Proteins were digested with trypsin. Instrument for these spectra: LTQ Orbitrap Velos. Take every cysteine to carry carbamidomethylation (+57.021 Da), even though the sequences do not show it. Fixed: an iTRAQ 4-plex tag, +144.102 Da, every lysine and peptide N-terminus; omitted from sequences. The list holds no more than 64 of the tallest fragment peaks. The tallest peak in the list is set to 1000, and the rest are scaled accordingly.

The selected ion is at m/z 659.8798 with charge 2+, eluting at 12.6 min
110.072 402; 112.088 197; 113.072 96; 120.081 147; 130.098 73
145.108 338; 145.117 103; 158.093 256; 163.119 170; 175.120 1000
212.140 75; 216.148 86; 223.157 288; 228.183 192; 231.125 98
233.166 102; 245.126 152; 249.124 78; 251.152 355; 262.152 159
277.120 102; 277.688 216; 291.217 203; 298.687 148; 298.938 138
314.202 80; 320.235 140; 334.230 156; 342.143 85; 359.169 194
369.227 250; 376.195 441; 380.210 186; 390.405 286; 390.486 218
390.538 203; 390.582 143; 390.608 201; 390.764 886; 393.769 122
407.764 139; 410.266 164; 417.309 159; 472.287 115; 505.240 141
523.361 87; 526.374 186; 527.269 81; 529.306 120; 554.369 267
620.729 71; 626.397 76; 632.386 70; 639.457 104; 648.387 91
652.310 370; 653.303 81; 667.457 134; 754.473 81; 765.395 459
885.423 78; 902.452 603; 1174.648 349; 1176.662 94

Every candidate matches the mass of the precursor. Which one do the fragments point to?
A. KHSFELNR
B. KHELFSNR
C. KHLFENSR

Option C. How many b and y ions does each candidate match? 5 for A, 7 for B and 13 for C.

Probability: 99%
Fragment assignments: 110.072 imm(H) | 112.088 imm(R-NH3) | 120.081 imm(F) | 145.108 whole tag | 158.093 y1-NH3 | 175.120 y1 | 223.157 internal HL-CO | 245.126 y2-NH3 | 249.124 internal FE-CO | 251.152 internal HL | 262.152 y2 | 277.120 internal FE | 359.169 y3-NH3 | 376.195 y3 | 407.764 b4++ | 417.309 b1 | 472.287 b5++ | 505.240 y4 | 526.374 a2 | 527.269 internal HLFE | 529.306 b6++ | 554.369 b2 | 639.457 a3 | 652.310 y5 | 653.303 y5 isotope | 667.457 b3 | 765.395 y6 | 885.423 y7-NH3 | 902.452 y7